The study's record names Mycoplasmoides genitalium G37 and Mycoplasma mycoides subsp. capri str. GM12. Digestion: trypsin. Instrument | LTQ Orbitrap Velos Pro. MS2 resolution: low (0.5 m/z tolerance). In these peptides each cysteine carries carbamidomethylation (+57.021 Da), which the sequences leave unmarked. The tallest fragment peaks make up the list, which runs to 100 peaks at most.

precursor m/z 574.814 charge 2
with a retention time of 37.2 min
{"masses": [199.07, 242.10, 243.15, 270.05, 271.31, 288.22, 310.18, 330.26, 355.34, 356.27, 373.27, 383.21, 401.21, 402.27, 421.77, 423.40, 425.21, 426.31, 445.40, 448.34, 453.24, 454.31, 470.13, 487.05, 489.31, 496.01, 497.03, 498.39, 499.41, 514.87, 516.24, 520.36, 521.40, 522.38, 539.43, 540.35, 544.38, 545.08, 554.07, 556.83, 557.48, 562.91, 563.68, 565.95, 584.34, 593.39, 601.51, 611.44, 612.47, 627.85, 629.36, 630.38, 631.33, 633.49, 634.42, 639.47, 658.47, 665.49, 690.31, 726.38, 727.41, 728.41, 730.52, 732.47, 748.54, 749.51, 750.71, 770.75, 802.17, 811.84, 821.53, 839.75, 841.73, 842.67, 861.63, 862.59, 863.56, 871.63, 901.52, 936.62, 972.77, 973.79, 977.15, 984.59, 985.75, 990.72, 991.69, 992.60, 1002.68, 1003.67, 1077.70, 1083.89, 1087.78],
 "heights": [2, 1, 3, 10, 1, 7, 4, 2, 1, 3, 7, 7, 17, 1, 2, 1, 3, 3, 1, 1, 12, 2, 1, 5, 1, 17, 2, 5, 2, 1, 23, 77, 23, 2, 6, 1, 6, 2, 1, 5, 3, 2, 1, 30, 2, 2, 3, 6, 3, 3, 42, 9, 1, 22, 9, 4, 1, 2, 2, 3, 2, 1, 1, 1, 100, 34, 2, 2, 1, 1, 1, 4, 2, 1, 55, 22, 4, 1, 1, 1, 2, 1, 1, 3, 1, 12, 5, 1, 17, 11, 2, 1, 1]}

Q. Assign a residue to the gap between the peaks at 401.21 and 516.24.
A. The gap amounts to 115.03; the matching residue is aspartate (D) at residue mass 115.03.

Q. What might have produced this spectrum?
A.
1. ASELDIPLYK (99%)

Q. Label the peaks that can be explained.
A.
748.54	y(6)
520.36	y(4)
861.63	y(7)
629.36	b(6)
749.51	y(6) isotope
565.95	precursor-H2O 2+
516.24	b(5)
521.40	y(4) isotope
862.59	y(7) isotope
633.49	y(5)
496.01	y(8) 2+
401.21	b(4)
1002.68	b(9)
990.72	y(8)
1003.67	b(9) isotope
270.05	b(3)-H2O
630.38	b(6) isotope
634.42	y(5) isotope
383.21	b(4)-H2O
288.22	b(3)
373.27	a(4)
611.44	b(6)-H2O
539.43	y(9) 2+
498.39	b(5)-H2O
991.69	y(8) isotope
310.18	y(2)
726.38	b(7)
984.59	b(9)-H2O
612.47	b(6)-H2O isotope
1077.70	y(9)
499.41	b(5)-H2O isotope
985.75	b(9)-H2O isotope
402.27	b(4) isotope

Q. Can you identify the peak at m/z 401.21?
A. The annotation at m/z 401.21 is b(4), which stands for the first 4 residues (ASEL), charge 1+.

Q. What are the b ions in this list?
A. b3, b4, b5, b6, b7 and b9.

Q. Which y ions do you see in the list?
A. y2, y4, y5, y6, y7, y8 and y9.

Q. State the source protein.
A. Enolase (eno, Q6MTZ2, Mycoplasma mycoides), residues 123 to 132.